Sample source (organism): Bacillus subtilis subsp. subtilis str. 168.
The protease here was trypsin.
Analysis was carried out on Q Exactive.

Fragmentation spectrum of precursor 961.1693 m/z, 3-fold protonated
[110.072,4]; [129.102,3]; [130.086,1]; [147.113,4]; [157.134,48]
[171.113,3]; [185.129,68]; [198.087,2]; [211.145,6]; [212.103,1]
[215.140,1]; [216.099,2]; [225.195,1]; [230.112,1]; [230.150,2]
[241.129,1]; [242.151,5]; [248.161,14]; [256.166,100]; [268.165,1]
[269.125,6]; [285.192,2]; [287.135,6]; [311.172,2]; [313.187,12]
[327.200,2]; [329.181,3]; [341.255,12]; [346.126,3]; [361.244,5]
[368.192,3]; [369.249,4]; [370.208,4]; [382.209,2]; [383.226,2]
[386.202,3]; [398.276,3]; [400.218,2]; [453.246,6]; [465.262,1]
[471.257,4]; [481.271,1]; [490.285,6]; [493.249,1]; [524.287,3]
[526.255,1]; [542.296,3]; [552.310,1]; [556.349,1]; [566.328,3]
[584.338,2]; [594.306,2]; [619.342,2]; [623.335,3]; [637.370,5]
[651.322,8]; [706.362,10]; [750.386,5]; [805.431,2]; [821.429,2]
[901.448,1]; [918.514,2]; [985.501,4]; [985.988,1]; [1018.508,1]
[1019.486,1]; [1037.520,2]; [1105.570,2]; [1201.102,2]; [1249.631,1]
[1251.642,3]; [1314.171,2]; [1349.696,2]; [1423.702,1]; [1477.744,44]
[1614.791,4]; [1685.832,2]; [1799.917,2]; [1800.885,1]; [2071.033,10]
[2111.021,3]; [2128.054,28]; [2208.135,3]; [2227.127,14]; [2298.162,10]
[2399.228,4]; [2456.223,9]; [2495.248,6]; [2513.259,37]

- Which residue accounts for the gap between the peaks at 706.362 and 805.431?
  gap=99.069; residue=valine (V); residue mass=99.068

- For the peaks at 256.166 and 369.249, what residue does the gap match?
  Difference 113.083, in line with leucine or isoleucine (L/I) (residue mass 113.084).

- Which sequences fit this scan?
    ALAIGGTAVGTGINAHPEFGELVSEEITK (confidence 99%)

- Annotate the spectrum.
  y1 147.113, y2 248.161, y3 361.244, y4 490.285, y6 706.362, y7 805.431, y8 918.514, y9++ 524.287, y11 1251.642, y13 1477.744, y14 1614.791, y15 1685.832, y18++ 985.501, y19 2071.033, y20 2128.054, y21 2227.127, y22 2298.162, y23 2399.228, y24 2456.223, y25 2513.259, b2 185.129, b3 256.166, b4 369.249, b7 584.338, y1-H2O 129.102, y1-NH3 130.086, y2-H2O 230.150, y20-NH3 2111.021, y25-H2O 2495.248, b7-H2O 566.328, b8-H2O 637.370, a2 157.134, a4 341.255, a7 556.349, internal IG 171.113, internal GGT-H2O 198.087, internal GTA-H2O 212.103, internal IT 215.140, internal GGT 216.099, internal GTA 230.112, internal AIG 242.151, internal GGTA 287.135, internal IGGT 329.181, internal SEE 346.126, internal TGIN 386.202, Imm-H 110.072

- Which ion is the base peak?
  The peak at m/z 256.166 is b3: the first 3 residues (ALA), charge 1+.